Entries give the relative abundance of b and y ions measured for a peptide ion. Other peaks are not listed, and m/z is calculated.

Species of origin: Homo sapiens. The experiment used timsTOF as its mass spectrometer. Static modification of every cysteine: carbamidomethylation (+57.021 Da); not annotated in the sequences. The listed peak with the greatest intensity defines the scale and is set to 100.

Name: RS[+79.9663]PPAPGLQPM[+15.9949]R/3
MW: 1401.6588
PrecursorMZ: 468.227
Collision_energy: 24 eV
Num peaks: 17
322.15 19 y2
324.11 22 b2
372.17 36 b7(2+)
407.72 25 y7(2+)
419.21 32 y3
518.21 21 b4
540.29 39 y10(2+)
547.27 66 y4
589.25 100 b5
614.78 18 b11(2+)
660.35 32 y5
717.37 35 y6
743.32 32 b7
814.42 26 y7
856.41 21 b8
885.46 17 y8
984.47 18 b9

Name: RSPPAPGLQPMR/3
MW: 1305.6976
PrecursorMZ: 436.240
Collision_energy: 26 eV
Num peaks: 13
255.15 67 b5(2+)
341.19 51 b3
399.72 99 y7(2+)
403.21 51 y3
483.76 7 y9(2+)
509.28 53 b5
531.27 63 y4
532.29 30 y10(2+)
644.35 51 y5
663.36 100 b7
701.38 37 y6
776.44 45 b8
798.43 33 y7

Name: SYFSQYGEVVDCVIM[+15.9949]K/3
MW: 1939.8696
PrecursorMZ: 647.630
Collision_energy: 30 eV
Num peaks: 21
251.10 24 b2
398.17 13 b3
407.23 15 y3
440.72 31 y7(2+)
485.20 14 b4
506.30 23 y4
613.26 15 b5
664.81 16 y11(2+)
666.33 25 y5
772.36 19 y13(2+)
776.33 22 b6
781.36 100 y6
833.35 27 b7
845.89 2 y14(2+)
880.43 39 y7
962.39 17 b8
979.50 18 y8
1061.46 15 b9
1108.54 18 y9
1165.56 22 y10
1328.62 13 y11

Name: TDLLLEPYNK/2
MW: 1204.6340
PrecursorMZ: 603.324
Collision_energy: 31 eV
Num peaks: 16
217.08 5 b2
261.16 7 y2
330.17 45 b3
424.22 6 y3
443.25 20 b4
521.27 91 y4
556.33 9 b5
650.31 55 y5
685.38 4 b6
763.40 100 y6
782.43 3 b7
876.48 59 y7
945.49 3 b8
989.57 17 y8
1059.54 2 b9
1104.59 4 y9

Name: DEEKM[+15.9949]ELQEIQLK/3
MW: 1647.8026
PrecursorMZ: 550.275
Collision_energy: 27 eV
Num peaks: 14
388.26 47 y3
389.65 78 b6(2+)
436.27 74 y7(2+)
501.34 61 y4
630.38 62 y5
638.35 79 y10(2+)
649.25 40 b5
702.87 44 y11(2+)
758.44 100 y6
778.29 49 b6
871.52 14 y7
891.38 44 b7
1019.43 53 b8
1148.48 60 b9

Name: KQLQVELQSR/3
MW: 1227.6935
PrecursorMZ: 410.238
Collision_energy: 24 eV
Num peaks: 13
252.15 71 y4(2+)
257.16 47 b2
262.15 30 y2
366.21 71 y6(2+)
370.24 29 b3
390.21 43 y3
498.30 37 b4
503.29 100 y4
597.37 24 b5
632.34 30 y5
726.41 73 b6
731.40 17 y6
839.50 22 b7

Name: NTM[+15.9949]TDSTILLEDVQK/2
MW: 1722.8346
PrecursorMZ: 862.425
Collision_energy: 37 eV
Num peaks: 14
374.24 100 y3
464.18 56 b4
489.27 83 y4
579.21 75 b5
618.31 92 y5
666.24 66 b6
731.39 70 y6
844.48 80 y7
957.56 81 y8
1106.54 60 b10
1145.64 55 y10
1260.67 38 y11
1361.72 20 y12
1508.75 68 y13

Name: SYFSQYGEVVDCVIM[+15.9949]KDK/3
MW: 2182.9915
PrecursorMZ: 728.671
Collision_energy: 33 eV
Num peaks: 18
251.10 62 b2
398.17 36 b3
485.20 25 b4
537.27 10 y4
611.81 45 y10(2+)
650.35 36 y5
676.33 70 y11(2+)
704.84 27 y12(2+)
776.33 12 b6
786.38 31 y13(2+)
850.41 30 y14(2+)
893.92 97 y15(2+)
909.45 38 y7
967.46 100 y16(2+)
1024.48 39 y8
1123.55 28 y9
1222.62 45 y10
1351.66 29 y11